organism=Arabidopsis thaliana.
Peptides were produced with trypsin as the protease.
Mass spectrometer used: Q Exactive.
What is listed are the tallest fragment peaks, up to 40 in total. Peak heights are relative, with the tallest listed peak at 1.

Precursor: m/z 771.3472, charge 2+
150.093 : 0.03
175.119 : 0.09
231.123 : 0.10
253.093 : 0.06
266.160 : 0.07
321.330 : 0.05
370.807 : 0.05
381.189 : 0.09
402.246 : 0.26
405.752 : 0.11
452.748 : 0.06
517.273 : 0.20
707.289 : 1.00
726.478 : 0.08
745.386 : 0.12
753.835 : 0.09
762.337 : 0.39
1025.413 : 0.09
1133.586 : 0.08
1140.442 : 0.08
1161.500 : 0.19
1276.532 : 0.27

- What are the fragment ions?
  y1 = 175.119, int(HD) = 253.093, b2 = 266.160, b3 = 381.189, y3 = 402.246, y4 = 517.273, y12^2 = 707.289, y6 = 745.386, precursor-H2O^2 = 762.337, b9 = 1025.413, b10 = 1140.442, y10 = 1161.500, y11 = 1276.532

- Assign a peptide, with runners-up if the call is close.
  * KHDGDEDLN[Deamidated]DVQR: 99%

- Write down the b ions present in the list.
  b2, b3, b9 and b10.